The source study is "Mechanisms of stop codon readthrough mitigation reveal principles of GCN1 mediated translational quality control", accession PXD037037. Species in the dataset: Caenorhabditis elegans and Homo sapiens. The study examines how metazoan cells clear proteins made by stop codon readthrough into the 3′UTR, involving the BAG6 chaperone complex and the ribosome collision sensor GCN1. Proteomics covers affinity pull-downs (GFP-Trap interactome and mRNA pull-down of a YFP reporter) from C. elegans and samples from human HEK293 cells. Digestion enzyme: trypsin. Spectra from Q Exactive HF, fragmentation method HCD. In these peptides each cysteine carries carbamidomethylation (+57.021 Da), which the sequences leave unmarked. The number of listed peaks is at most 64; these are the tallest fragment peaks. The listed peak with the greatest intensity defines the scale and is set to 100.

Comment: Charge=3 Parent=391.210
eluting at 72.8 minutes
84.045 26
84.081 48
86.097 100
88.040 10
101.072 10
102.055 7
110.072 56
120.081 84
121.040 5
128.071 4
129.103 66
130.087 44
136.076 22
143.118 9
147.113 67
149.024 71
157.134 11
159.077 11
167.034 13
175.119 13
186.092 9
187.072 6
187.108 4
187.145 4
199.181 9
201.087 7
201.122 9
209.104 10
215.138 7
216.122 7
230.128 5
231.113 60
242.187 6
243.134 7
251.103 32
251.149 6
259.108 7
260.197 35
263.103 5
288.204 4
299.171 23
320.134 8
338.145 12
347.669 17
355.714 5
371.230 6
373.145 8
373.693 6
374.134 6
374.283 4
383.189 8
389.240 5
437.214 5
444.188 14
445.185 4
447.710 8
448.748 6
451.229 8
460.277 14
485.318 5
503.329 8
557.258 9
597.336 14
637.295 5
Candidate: QFDAIHAELK
Conf.: very high
Could also be: none found
Modifications: none | Calculated monoisotopic mass: 1170.6033 Da | Explained intensity: 70% | Cleavages seen: 7 of 9 | Source protein: HEAT repeat-containing protein 1 homolog (toe-1, Q23495) | Location: 428-437 | Neutral mass: 1170.608 Da | Order taken from the database: Q1-F2, D3-A4
Fragment matches:
84.045 26 <imm. E-H2O>
84.081 48 <imm. K-NH3>
86.097 100 <imm. L/I>
88.040 10 <imm. D>
101.072 10 <a1+>
102.055 7 <imm. E>
110.072 56 <imm. H>
120.081 84 <imm. F>
121.040 5 <unknown>
128.071 4 <unknown>
129.103 66 <y1-H2O+>
130.087 44 <y1-NH3+>
136.076 22 <unknown>
143.118 9 <unknown>
147.113 67 <y1+>
149.024 71 <unknown>
157.134 11 <unknown>
159.077 11 <int DA-CO>
167.034 13 <unknown>
175.119 13 <unknown>
186.092 9 <unknown>
187.072 6 <int DA>
187.108 4 <unknown>
187.145 4 <unknown>
199.181 9 <unknown>
201.087 7 <int AE>
201.122 9 <unknown>
209.104 10 <int HA>
215.138 7 <int EL-CO>
216.122 7 <unknown>
230.128 5 <unknown>
231.113 60 <unknown>
242.187 6 <y2-H2O+>
243.134 7 <int EL>
251.103 32 <unknown>
251.149 6 <int IH>
259.108 7 <b2-NH3+>
260.197 35 <y2+>
263.103 5 <int FD>
288.204 4 <unknown>
299.171 23 <y5++>
320.134 8 <int HAE-H2O>
338.145 12 <int HAE>
347.669 17 <b6-H2O++>
355.714 5 <y6++>
371.230 6 <y3-H2O+>
373.145 8 <unknown>
373.693 6 <unknown>
374.134 6 <b3-NH3+>
374.283 4 <unknown>
383.189 8 <b7-H2O++>
389.240 5 <y3+>
437.214 5 <int DAIH>
444.188 14 <b4-H2O+>
445.185 4 <unknown>
447.710 8 <b8-H2O++>
448.748 6 <y8++>
451.229 8 <int IHAE>
460.277 14 <y4+>
485.318 5 <unknown>
503.329 8 <unknown>
557.258 9 <unknown>
597.336 14 <y5+>
637.295 5 <unknown>